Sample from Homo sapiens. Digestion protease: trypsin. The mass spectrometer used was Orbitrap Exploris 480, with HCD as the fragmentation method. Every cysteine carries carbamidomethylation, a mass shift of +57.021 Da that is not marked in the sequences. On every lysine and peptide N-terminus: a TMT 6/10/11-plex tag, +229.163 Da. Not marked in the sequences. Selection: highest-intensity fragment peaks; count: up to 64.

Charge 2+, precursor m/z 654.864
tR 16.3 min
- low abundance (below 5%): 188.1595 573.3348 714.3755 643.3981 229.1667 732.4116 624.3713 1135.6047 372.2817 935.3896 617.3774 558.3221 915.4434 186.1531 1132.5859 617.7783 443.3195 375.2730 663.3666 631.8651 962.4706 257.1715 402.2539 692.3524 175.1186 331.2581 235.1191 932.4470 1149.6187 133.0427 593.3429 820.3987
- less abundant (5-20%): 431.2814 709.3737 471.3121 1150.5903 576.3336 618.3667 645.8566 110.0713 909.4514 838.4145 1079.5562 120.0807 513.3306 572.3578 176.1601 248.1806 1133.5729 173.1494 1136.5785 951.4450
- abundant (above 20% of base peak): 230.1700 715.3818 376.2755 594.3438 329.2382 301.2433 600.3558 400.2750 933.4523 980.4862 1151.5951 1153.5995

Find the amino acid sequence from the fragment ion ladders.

Precursor m/z = 654.864, charge = 2+, neutral mass = 1307.713 Da.

y series read C-terminus first; origin at water plus a proton (19.018):
y1 376.2755: +357.2577 = K(+229.16)
y? 594.3438: +218.0683 = a gap (could be A + M(+15.99), or M + S, in either order)
y? 709.3737: +115.0299 = D
y? 838.4145: +129.0408 = E
y? 909.4514: +71.0369 = A
y? 980.4862: +71.0348 = A
Beyond the last y ion, up to the whole peptide (MH+): 328.23 = V with the terminal +229.16

The b series goes from the N-terminus, and its starting value is a proton (1.007):
b1 329.2382: +328.2309 = V with the terminal +229.16
b2 400.2750: +71.0368 = A
b3 471.3121: +71.0371 = A
b4 600.3558: +129.0437 = E
b5 715.3818: +115.0260 = D
b? 933.4523: +218.0705 = a gap (could be A + M(+15.99), or M + S, in either order)
How far from the last b ion to MH+ minus water? 357.26 = K(+229.16)

What the steps support is VAAED(218.0705 Da)K; they leave the rest open.

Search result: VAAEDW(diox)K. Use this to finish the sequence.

218.0705: W(diox), 218.069 by calculation
Whole peptide: calculated 1307.713 Da, measured 1307.713.

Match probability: 90%
Annotated peaks: y1 = 376.2755, y2 = 594.3438, y3 = 709.3737, y4 = 838.4145, y5 = 909.4514, y6 = 980.4862, b1 = 329.2382, b2 = 400.2750, b3 = 471.3121, b4 = 600.3558, b5 = 715.3818, b6 = 933.4523, y2-H2O = 576.3336, y4-H2O = 820.3987, y6-H2O = 962.4706, b6-H2O = 915.4434, a1 = 301.2433, a2 = 372.2817, a3 = 443.3195, a4 = 572.3578, p-H2O^2+ = 645.8566, whole tag = 230.1700